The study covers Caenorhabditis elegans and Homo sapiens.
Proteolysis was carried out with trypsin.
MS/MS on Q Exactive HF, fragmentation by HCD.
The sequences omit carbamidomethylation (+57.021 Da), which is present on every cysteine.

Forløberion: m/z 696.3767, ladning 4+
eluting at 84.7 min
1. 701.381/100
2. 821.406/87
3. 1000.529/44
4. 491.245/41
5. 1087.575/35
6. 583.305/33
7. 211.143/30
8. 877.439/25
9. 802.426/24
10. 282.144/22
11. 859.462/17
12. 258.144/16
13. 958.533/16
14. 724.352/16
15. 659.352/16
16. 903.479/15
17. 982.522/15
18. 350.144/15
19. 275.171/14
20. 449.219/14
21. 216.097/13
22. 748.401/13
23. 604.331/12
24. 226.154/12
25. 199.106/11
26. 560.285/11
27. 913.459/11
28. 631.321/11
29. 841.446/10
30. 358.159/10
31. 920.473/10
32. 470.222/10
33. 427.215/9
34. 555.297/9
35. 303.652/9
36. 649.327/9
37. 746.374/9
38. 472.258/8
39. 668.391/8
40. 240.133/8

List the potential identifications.
PLPDHVSIVEPKDEILPTTPISEQK
Reliability: 99%
Other possibilities: none

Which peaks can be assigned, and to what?
199.11 = internal PT, 211.14 = b2, 226.15 = internal PK, 258.14 = y2-NH3, 275.17 = y2, 350.14 = internal PDH, 358.16 = internal DEI, 427.22 = internal PISE, 470.22 = internal EPKD, 491.25 = y4, 560.29 = b5, 583.31 = internal PKDEI, 604.33 = y5, 649.33 = internal PDHVSI, 659.35 = b6, 701.38 = y6, 746.37 = b7, 802.43 = y7, 841.45 = b8-H2O, 859.46 = b8, 903.48 = y8, 958.53 = b9, 982.52 = y9-H2O, 1000.53 = y9, 1087.58 = b10

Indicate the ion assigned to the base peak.
m/z 701.381: y6, the last 6 residues (PISEQK), charge 1+.